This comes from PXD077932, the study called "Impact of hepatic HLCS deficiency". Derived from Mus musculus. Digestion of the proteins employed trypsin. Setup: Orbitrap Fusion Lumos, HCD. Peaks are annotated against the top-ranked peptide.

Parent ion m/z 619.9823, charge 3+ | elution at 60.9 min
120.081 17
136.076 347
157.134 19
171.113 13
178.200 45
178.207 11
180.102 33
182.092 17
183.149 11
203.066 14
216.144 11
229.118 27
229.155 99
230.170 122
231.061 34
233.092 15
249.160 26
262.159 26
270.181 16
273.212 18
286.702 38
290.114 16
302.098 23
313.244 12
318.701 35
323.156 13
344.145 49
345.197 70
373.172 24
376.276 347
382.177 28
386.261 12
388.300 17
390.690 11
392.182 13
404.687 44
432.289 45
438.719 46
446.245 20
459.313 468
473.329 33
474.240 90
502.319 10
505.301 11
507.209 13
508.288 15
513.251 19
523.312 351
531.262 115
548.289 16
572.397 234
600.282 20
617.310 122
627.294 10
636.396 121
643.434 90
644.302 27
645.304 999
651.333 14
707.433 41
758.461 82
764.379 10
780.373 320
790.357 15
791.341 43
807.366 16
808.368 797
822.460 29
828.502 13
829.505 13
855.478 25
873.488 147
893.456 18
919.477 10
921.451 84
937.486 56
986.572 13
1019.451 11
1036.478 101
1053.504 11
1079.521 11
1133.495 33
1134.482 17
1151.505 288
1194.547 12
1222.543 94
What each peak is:
  376.276 y1
  523.312 y2
  262.159 y2^2
  636.396 y3
  318.701 y3^2
  707.433 y4
  822.460 y5
  937.486 y6
  345.197 b1
  474.240 b2
  531.262 b3
  645.304 b4
  808.368 b5
  921.451 b6
  1036.478 b7
  1151.505 b8
  1222.543 b9
  459.313 y2-CH4SO
  505.301 y2-H2O
  572.397 y3-CH4SO
  286.702 y3-CH4SO^2
  643.434 y4-CH4SO
  758.461 y5-CH4SO
  873.488 y6-CH4SO
  919.477 y6-H2O
  986.572 y7-CH4SO
  513.251 b3-H2O
  627.294 b4-H2O
  790.357 b5-H2O
  791.341 b5-NH3
  1019.451 b7-NH3
  1133.495 b8-H2O
  1134.482 b8-NH3
  446.245 a2
  617.310 a4
  780.373 a5
  893.456 a6
  1194.547 a9
  203.066 int(DD-CO)
  229.118 int(LD)
  231.061 int(DD)
  302.098 int(DDA)
  344.145 int(LDD)
  392.182 int(YLD)
  507.209 int(YLDD)
  136.076 immonium Y
  230.170 whole tag
Potential peptides: {"[TMT6plex]-DEGNYLDDALM[Oxidation]K[TMT6plex]": 0.99}
Precursor error: +1.0 ppm
Matched intensity: 88%
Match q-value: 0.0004
Species: Mus musculus
Measured neutral mass: 1856.925 Da